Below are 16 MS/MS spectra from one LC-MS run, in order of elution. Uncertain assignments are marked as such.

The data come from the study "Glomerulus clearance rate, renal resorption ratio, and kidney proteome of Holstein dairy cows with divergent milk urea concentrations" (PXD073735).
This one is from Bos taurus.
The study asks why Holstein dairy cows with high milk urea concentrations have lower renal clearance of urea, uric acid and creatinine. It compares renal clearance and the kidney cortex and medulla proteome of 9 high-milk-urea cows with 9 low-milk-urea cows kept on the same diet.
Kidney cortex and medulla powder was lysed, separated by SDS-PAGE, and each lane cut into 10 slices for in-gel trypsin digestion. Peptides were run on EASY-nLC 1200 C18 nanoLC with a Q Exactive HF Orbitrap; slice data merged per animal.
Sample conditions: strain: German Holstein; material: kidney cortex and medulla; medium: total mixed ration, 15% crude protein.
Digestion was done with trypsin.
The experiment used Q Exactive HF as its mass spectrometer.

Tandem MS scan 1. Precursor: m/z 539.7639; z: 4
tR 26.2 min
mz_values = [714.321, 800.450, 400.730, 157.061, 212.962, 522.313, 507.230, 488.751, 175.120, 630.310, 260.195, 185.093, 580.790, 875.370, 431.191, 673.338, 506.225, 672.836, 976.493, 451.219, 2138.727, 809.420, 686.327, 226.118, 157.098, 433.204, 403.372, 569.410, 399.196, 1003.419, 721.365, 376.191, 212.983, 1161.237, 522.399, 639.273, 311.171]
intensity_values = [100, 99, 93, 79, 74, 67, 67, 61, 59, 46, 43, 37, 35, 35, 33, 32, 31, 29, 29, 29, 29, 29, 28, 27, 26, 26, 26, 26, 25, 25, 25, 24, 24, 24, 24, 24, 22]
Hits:
- QREDQGPPSPSPAGGGDPLHR picked at isotope +1	0.90
Peak annotations: 714.321 (b6), 522.313 (y4), 488.751 (y10²⁺), 175.120 (y1), 580.790 (y12²⁺), 673.338 (y14²⁺ isotope), 672.836 (y14²⁺), 976.493 (y10), 226.118 (internal PAG), 721.365 (y15²⁺), 376.191 (y7²⁺), 639.273 (b5-H2O)

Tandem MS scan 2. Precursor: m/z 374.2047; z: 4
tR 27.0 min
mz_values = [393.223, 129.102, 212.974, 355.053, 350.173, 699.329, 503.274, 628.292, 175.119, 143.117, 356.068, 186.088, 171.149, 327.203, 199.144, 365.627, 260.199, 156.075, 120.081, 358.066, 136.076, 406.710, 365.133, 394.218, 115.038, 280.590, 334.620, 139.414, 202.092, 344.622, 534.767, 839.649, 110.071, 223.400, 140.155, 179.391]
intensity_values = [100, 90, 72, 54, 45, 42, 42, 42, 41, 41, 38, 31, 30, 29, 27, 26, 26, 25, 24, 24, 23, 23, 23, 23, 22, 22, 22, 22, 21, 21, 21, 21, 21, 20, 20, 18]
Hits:
- VVAGVANALAH(+15.99)RYH	0.60
- VVAGVANALAHRYH(+15.99)	0.10
The peaks do not settle the modification site.
Peak annotations for the first candidate: 350.173 (y5²⁺), 699.329 (y5), 628.292 (y4), 171.149 (a2), 327.203 (b4), 199.144 (b2), 156.075 (y1), 136.076 (immonium Y), 406.710 (y6²⁺), 534.767 (y9²⁺), 110.071 (immonium H)

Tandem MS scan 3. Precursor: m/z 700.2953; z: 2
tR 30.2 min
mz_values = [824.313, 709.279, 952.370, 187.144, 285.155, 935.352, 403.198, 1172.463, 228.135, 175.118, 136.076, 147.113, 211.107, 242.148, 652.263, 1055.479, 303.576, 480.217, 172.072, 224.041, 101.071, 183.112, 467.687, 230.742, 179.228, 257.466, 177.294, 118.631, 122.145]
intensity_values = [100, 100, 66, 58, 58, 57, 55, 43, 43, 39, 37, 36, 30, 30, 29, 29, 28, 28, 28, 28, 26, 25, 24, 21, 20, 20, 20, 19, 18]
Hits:
- LNGYQDGGDSW(+31.99)R	0.85
Peak annotations: 824.313 (y7), 709.279 (y6), 952.370 (y8), 285.155 (b3), 935.352 (y8-NH3), 1172.463 (y10), 228.135 (b2), 175.118 (y1), 136.076 (immonium Y), 211.107 (b2-NH3), 652.263 (y5), 480.217 (y3), 172.072 (internal NG), 101.071 (immonium Q), 467.687 (y8-H2O²⁺)

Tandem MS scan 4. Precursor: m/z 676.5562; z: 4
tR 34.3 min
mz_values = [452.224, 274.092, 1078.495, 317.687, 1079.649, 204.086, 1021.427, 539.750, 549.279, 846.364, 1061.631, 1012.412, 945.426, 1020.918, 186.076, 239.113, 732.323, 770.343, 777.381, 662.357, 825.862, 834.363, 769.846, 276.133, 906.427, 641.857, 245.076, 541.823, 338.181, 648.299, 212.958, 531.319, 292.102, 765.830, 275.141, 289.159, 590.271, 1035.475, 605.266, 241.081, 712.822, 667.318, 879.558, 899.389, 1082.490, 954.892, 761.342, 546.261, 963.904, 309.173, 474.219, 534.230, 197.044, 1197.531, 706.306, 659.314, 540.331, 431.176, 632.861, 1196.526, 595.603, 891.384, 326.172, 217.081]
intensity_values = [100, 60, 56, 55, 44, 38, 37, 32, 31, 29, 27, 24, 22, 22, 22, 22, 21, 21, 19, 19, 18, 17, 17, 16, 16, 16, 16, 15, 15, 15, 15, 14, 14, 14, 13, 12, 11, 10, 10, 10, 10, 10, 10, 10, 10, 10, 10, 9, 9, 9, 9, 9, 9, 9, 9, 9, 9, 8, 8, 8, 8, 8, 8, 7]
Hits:
- THVNPIDEEENEVNHVNGEQENR picked at isotope +1	0.98
Peak annotations: 452.224 (b4), 1021.427 (y17²⁺ isotope), 549.279 (b5), 846.364 (y7), 1012.412 (y17-NH3²⁺), 945.426 (y8), 1020.918 (y17²⁺), 239.113 (b2), 732.323 (y6), 770.343 (y13²⁺ isotope), 777.381 (b7), 662.357 (b6), 825.862 (y14-NH3²⁺), 834.363 (y14²⁺), 769.846 (y13²⁺), 906.427 (b8), 245.076 (internal DE), 338.181 (b3), 648.299 (y11²⁺), 275.141 (b5²⁺), 289.159 (y2), 1035.475 (b9), 712.822 (y12²⁺), 1082.490 (y9), 954.892 (y16-NH3²⁺), 761.342 (y13-NH3²⁺), 546.261 (y4), 1197.531 (y10 isotope), 1196.526 (y10), 217.081 (internal DE-CO)

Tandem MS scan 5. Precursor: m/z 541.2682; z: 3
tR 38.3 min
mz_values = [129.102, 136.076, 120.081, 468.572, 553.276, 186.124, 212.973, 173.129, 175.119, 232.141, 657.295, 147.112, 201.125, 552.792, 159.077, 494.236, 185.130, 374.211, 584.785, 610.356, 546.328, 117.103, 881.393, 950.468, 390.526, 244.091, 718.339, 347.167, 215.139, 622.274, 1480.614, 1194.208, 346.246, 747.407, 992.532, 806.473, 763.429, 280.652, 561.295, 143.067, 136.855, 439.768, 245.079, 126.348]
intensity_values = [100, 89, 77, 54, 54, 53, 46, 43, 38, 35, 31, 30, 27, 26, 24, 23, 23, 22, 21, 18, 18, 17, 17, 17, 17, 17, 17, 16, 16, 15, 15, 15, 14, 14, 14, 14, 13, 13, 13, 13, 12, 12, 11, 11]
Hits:
- KGSQDDVSAHVHQGR picked at isotope +1	0.35
Peak annotations: 553.276 (y10²⁺), 186.124 (b2), 175.119 (y1), 232.141 (y2), 718.339 (y13²⁺)

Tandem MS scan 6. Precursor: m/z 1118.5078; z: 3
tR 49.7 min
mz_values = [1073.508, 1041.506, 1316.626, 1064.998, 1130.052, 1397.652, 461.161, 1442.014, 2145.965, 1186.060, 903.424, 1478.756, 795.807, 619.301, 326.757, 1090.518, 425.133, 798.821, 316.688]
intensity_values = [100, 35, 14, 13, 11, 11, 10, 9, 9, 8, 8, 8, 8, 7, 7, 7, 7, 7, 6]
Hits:
- SGNSDVYENEIPGGQYTNLHFQAHSM(+15.99)GLGSK	0.35
Peak annotations: 1073.508 (y20²⁺), 1041.506 (y20-CH4SO²⁺), 1064.998 (y20-NH3²⁺), 1130.052 (y21²⁺), 1397.652 (y25²⁺), 461.161 (b5), 1186.060 (y22-NH3²⁺), 903.424 (y9), 1478.756 (y14-CH4SO)

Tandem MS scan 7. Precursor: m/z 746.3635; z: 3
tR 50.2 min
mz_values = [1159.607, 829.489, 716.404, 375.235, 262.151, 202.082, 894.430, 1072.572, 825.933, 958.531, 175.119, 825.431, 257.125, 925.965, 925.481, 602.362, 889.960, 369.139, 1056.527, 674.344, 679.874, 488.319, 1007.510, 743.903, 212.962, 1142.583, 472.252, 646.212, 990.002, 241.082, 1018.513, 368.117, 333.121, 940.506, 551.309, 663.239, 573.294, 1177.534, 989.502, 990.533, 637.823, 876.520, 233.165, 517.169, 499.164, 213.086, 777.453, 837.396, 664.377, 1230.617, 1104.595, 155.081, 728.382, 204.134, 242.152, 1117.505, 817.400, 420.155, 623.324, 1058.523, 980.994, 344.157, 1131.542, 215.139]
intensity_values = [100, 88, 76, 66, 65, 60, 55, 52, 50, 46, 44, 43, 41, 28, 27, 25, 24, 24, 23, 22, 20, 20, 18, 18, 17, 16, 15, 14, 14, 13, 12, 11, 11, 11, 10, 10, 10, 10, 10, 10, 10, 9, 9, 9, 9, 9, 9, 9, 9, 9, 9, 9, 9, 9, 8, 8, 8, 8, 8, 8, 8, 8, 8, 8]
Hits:
- EEQAEYQLQVTLETENRR picked at isotope +1	0.95
Peak annotations: 825.933 (y13²⁺ isotope), 175.119 (y1), 825.431 (y13²⁺), 925.481 (y15²⁺), 889.960 (y14²⁺), 369.139 (b3-H2O), 679.874 (y11²⁺), 743.903 (y12²⁺), 990.002 (y16²⁺ isotope), 241.082 (b2-H2O), 1018.513 (y8), 989.502 (y16²⁺), 623.324 (y10²⁺), 980.994 (y16-NH3²⁺)

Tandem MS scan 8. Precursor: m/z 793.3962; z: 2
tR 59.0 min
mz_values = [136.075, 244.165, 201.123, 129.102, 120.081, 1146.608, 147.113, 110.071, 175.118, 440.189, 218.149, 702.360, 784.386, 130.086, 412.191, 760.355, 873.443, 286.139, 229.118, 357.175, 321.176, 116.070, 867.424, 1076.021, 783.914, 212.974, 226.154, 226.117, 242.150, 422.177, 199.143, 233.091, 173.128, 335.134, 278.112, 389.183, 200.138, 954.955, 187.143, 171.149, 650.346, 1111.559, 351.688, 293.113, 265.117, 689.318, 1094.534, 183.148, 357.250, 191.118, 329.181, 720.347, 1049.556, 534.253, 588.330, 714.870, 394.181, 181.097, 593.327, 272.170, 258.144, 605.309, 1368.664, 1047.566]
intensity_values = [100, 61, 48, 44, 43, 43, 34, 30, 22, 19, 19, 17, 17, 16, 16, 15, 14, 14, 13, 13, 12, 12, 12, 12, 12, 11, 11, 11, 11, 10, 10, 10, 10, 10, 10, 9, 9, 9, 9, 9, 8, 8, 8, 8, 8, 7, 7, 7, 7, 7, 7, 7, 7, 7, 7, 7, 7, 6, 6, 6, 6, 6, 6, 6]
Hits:
- ASGSHPFSQVLQEAK	0.80
Peak annotations: 201.123 (y2-NH3), 129.102 (y1-H2O), 120.081 (immonium F), 1146.608 (y10), 147.113 (y1), 110.071 (immonium H), 440.189 (b5), 218.149 (y2), 784.386 (precursor-H2O²⁺), 130.086 (y1-NH3), 412.191 (a5), 422.177 (b5-H2O), 200.138 (y2-H2O), 1111.559 (b11), 1094.534 (b11-NH3), 329.181 (y3-H2O), 720.347 (b14²⁺), 1049.556 (y9), 588.330 (y5), 1368.664 (b13)

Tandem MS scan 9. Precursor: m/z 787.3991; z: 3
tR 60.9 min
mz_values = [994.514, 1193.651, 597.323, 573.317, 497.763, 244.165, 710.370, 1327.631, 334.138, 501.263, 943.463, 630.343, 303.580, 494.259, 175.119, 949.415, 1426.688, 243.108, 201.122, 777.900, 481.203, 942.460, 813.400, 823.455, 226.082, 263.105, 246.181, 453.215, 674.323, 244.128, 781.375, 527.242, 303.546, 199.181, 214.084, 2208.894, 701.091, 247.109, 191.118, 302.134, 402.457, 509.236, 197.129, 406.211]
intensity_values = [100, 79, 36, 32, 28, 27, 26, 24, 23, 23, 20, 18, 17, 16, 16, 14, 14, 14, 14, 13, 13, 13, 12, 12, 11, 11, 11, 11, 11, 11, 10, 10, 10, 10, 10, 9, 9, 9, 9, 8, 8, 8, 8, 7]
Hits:
- QNSLTQFM(+15.99)SIPSSVIHPAMVR picked at isotope +1	0.50
- QNSLTQ(+0.98)FM(+15.99)SIPSSVIHPAMVR	0.25
- QN(+0.98)SLTQFM(+15.99)SIPSSVIHPAMVR	0.05
The 1 Da shift has two readings: isotope or deamidation.
Peak annotations for the first candidate: 1193.651 (y11), 597.323 (y11²⁺), 573.317 (y5), 710.370 (y6), 175.119 (y1), 949.415 (b8-NH3), 243.108 (b2), 942.460 (b17²⁺), 823.455 (y7), 226.082 (b2-NH3), 781.375 (precursor-NH3³⁺), 527.242 (b5-NH3)

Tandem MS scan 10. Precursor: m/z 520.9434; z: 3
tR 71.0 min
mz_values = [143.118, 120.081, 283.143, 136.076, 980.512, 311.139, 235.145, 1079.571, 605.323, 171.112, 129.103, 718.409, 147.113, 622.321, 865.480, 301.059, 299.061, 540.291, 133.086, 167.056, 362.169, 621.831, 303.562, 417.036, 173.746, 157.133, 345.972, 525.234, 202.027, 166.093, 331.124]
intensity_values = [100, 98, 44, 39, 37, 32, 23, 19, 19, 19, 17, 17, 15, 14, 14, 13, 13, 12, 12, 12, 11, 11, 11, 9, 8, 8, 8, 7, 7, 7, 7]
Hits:
- GLFYVDFLSQDKK picked at isotope +1	0.99
Peak annotations: 143.118 (a2), 120.081 (immonium F), 283.143 (internal FY-CO), 136.076 (immonium Y), 980.512 (y8), 311.139 (internal FY), 1079.571 (y9), 605.323 (y5), 171.112 (b2), 129.103 (y1-H2O), 718.409 (y6), 147.113 (y1), 865.480 (y7), 540.291 (y9²⁺), 362.169 (internal VDF), 621.831 (y10²⁺), 525.234 (internal FYVD), 331.124 (internal SQD)

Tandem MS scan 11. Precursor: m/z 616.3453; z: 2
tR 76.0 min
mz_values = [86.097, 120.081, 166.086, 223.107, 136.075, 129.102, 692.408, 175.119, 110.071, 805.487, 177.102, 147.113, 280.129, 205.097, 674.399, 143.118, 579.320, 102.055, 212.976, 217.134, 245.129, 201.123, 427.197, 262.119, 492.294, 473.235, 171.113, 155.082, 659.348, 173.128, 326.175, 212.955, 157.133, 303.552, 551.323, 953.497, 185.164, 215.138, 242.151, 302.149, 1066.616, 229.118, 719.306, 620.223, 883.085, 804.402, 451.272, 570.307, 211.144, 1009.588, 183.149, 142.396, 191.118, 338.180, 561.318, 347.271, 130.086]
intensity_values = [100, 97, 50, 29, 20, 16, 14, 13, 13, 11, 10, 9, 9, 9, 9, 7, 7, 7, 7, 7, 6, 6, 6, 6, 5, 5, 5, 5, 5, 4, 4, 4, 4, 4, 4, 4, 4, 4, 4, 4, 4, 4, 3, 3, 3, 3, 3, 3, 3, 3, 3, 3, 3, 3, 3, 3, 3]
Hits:
- IGAIHSLIFGGF	0.99
Peak annotations: 86.097 (immonium L/I), 120.081 (immonium F), 166.086 (y1), 223.107 (y2), 692.408 (b7), 110.071 (immonium H), 805.487 (b8), 280.129 (y3), 205.097 (y2-H2O), 674.399 (b7-H2O), 143.118 (a2), 579.320 (b6), 201.123 (internal SL), 427.197 (y4), 262.119 (y3-H2O), 492.294 (b5), 171.113 (b2), 173.128 (internal SL-CO), 242.151 (b3), 1066.616 (b11), 1009.588 (b10), 338.180 (internal IHS), 561.318 (b6-H2O)

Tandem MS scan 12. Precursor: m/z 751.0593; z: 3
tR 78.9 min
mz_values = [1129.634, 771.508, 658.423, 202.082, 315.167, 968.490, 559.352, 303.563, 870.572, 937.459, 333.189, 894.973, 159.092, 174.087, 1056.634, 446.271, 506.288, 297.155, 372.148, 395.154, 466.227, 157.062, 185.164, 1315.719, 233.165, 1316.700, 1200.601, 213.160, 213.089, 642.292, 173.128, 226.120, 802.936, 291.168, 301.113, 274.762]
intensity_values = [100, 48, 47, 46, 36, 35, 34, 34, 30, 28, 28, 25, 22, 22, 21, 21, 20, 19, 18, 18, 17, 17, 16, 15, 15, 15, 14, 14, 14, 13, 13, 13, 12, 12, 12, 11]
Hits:
- NSLFGSVETWPWQVLSKGSK picked at isotope +1	0.90
Peak annotations: 1129.634 (y10), 202.082 (b2), 315.167 (b3), 968.490 (y17²⁺), 894.973 (y16²⁺), 159.092 (immonium W), 174.087 (a2), 506.288 (y5), 297.155 (b3-H2O), 185.164 (internal VL-CO), 1315.719 (y11), 213.160 (internal VL), 291.168 (y3)

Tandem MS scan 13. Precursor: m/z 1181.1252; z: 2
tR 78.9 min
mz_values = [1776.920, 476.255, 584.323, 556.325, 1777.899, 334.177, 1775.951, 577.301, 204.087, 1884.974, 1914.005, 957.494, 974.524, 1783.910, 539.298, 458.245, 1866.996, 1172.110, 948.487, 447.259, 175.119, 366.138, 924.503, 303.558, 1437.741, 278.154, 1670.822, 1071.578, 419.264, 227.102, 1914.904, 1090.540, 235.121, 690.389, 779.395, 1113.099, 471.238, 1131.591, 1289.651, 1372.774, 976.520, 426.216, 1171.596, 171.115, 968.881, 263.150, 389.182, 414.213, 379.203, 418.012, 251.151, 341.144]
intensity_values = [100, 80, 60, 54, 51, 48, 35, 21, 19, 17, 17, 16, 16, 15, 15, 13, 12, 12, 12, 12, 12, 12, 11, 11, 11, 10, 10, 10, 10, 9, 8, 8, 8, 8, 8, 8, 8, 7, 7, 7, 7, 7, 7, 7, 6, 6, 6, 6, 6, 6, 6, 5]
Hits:
- GIYLHPELFSIDN(+0.98)GLLTPTMK picked at isotope +1	0.90
Peak annotations: 1776.920 (y16), 476.255 (y4), 584.323 (b5), 556.325 (a5), 334.177 (b3), 577.301 (y5), 1884.974 (b17), 1914.005 (y17), 957.494 (y17²⁺), 1783.910 (b16), 458.245 (y4-H2O), 1866.996 (b17-H2O), 1172.110 (precursor-NH3²⁺), 948.487 (y17-H2O²⁺), 447.259 (b4), 1437.741 (y13), 278.154 (y2), 1670.822 (b15), 419.264 (a4), 227.102 (internal PE), 1090.540 (y10), 235.121 (internal HP), 690.389 (y6), 779.395 (b14²⁺), 1171.596 (precursor-H2O²⁺), 171.115 (b2), 414.213 (internal YLH), 379.203 (y3), 251.151 (internal LH)

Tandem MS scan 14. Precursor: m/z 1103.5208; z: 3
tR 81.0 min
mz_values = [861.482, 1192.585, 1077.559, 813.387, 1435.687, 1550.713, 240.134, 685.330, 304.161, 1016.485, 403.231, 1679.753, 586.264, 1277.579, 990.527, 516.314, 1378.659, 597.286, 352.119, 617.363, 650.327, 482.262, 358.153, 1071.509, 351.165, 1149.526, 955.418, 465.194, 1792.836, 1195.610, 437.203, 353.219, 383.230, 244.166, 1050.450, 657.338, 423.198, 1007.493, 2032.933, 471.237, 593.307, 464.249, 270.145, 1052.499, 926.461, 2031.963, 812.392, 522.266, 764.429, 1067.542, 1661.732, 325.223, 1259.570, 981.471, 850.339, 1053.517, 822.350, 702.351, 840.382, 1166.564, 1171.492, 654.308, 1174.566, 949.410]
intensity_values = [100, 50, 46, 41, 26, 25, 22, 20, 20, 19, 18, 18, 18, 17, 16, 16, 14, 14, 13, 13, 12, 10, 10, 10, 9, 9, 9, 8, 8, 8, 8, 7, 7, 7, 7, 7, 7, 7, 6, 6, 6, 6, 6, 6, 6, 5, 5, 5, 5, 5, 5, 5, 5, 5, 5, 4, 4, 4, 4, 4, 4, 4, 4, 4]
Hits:
- TVC(+47.98)IYGHLDVQPAALEDGWDSEPFTLVER	0.85
Peak annotations: 861.482 (y7), 1192.585 (y10), 1077.559 (y9), 1435.687 (y12), 1550.713 (y13), 240.134 (internal PAA), 304.161 (y2), 1016.485 (y18²⁺), 403.231 (y3), 1679.753 (y14), 1277.579 (b11), 990.527 (y8), 516.314 (y4), 1378.659 (y11), 597.286 (internal PAALED), 352.119 (b3), 617.363 (y5), 482.262 (internal PAALE), 358.153 (internal YGH), 1071.509 (y19-H2O²⁺), 1149.526 (b10), 1792.836 (y15), 353.219 (internal PAAL), 1050.450 (b9), 423.198 (internal GHLD), 471.237 (internal IYGH), 2031.963 (y18), 764.429 (y6), 1661.732 (y14-H2O), 1259.570 (b11-H2O), 822.350 (b7), 840.382 (y14²⁺), 1174.566 (y10-H2O)

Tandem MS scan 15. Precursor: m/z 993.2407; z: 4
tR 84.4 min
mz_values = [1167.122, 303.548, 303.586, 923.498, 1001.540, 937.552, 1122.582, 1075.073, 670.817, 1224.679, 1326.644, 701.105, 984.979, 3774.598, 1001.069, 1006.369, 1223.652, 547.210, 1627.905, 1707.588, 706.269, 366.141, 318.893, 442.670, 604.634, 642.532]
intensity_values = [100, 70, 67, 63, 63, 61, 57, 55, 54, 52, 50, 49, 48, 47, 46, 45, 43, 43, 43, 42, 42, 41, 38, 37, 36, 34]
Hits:
- M(+15.99)TEAQEDGQSTSELIGQFGVGFYSAFLVADKVIVTSK picked at isotope +1	0.60
Peak annotations: 1167.122 (y22²⁺), 1001.069 (y19²⁺), 1006.369 (b9), 1223.652 (y23²⁺), 706.269 (b6)

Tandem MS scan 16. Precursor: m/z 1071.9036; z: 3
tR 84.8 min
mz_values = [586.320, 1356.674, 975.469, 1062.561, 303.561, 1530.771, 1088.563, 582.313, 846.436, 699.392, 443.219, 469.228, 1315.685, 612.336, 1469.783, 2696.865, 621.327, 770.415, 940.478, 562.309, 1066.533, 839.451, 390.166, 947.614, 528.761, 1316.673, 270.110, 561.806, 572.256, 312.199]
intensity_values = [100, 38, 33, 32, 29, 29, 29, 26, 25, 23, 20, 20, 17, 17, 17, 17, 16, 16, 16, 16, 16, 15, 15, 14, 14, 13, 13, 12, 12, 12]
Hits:
- LPEEISGLTSLTDLVISQNLLEM(+15.99)LPDGIGK picked at isotope +2	0.85
Peak annotations: 586.320 (y6), 1356.674 (b13), 975.469 (y9), 1530.771 (y14), 1088.563 (y10), 582.313 (b5), 846.436 (y8), 699.392 (y7), 469.228 (b4), 1315.685 (y12), 1469.783 (b14), 839.451 (b8), 390.166 (internal LEM(+15.99)), 270.110 (internal PDG)